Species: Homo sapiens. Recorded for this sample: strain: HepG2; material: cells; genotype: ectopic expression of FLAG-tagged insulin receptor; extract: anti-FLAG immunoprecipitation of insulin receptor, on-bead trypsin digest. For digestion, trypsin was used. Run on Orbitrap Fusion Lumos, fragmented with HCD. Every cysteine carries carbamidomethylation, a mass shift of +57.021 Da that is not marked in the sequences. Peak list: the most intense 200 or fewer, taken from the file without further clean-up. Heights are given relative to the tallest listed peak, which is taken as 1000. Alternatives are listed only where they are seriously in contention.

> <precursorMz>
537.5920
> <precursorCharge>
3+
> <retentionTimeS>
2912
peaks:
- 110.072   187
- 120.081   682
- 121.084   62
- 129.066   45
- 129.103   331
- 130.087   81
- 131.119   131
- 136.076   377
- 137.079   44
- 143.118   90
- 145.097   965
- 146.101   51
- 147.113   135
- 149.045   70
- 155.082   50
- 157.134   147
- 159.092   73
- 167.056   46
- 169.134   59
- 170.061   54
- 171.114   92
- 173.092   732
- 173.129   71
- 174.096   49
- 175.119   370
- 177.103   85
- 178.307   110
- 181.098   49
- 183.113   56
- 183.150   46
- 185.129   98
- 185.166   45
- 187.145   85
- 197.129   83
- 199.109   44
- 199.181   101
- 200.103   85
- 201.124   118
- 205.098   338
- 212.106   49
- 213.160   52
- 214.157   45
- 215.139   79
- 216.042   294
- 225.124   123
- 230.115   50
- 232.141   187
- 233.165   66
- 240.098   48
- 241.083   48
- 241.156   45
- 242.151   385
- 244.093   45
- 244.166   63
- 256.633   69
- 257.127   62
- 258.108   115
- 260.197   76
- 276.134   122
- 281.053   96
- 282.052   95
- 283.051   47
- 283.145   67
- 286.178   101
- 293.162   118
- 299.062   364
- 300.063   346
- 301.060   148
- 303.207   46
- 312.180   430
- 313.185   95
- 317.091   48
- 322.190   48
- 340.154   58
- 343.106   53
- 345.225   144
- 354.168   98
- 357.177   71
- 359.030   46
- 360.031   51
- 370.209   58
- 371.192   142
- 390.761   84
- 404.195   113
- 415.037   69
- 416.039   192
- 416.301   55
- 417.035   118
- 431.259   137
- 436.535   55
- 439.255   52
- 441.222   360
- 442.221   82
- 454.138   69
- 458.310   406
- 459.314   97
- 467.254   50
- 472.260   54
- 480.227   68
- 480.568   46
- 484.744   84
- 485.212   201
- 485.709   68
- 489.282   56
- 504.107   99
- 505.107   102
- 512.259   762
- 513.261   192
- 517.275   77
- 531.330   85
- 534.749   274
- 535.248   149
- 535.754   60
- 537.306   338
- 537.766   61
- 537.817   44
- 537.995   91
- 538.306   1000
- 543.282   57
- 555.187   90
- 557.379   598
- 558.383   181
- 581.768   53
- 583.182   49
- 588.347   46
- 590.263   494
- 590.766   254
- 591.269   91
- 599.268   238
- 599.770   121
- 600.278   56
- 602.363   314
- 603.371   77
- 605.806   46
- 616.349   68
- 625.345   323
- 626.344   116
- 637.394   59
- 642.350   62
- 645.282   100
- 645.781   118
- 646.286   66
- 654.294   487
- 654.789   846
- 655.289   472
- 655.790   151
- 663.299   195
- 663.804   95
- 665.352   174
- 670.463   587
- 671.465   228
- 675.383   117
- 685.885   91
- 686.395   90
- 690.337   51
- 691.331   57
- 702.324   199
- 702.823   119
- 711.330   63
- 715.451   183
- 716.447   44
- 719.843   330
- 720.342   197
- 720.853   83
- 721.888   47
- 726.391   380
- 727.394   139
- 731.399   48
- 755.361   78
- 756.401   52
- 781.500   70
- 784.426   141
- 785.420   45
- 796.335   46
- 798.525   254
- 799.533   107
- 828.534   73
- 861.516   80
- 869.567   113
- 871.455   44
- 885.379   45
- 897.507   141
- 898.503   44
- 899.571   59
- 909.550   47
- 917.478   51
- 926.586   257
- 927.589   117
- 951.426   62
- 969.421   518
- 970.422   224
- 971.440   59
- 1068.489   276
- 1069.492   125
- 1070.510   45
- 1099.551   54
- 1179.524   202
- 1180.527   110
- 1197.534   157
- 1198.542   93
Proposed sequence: TALQEVY[Phospho]TLAEHR
Match confidence: confident, 99%
Modified residues: phosphorylation on Y7
Theoretical neutral mass: 1609.7501 Da
Matched intensity: 48%
Stretches of unproven order: none
Identified fragments:
- 175.12: y(1)
- 312.18: y(2)
- 441.22: y(3)
- 512.26: y(4)
- 256.63: y(4)++
- 625.35: y(5)
- 726.39: y(6)
- 969.42: y(7)
- 485.21: y(7)++
- 1068.49: y(8)
- 534.75: y(8)++
- 1197.53: y(9)
- 599.27: y(9)++
- 663.30: y(10)++
- 719.84: y(11)++
- 480.23: y(11)+++
- 755.36: y(12)++
- 173.09: b(2)
- 286.18: b(3)
- 543.28: b(5)
- 642.35: b(6)
- 885.38: b(7)
- 1179.52: y(9)-H2O
- 590.26: y(9)-H2O++
- 654.29: y(10)-H2O++
- 654.79: y(10)-NH3++
- 711.33: y(11)-NH3++
- 155.08: b(2)-H2O
- 145.10: a(2)
- 157.13: int. AL-CO
- 185.13: int. AL
- 187.15: int. TL-CO
- 197.13: int. TL-H2O
- 214.16: int. LQ-CO
- 215.14: int. TL
- 230.12: int. QE-CO
- 240.10: int. QE-H2O
- 242.15: int. LQ
- 258.11: int. QE
- 343.11: int. VY[Phospho]
- 357.18: int. QEV
- 371.19: int. LQE
- 110.07: imm H
- 136.08: imm Y
- 216.04: imm Y(ph)
- 137.08: imm Y iso1
- 146.10: a(2) iso1
- 174.10: b(2) iso1
- 313.19: y(2) iso1
- 513.26: y(4) iso1
- 535.25: y(8)++ iso1
- 535.75: y(8)++ iso2
- 590.77: y(9)-H2O++ iso1
- 591.27: y(9)-H2O++ iso2
- 599.77: y(9)++ iso1
- 626.34: y(5) iso1
- 655.29: y(10)-NH3++ iso1
- 655.79: y(10)-NH3++ iso2
- 663.80: y(10)++ iso1
- 720.34: y(11)++ iso1
- 727.39: y(6) iso1
- 970.42: y(7) iso1
- 1069.49: y(8) iso1
- 1180.53: y(9)-H2O iso1
- 1198.54: y(9) iso1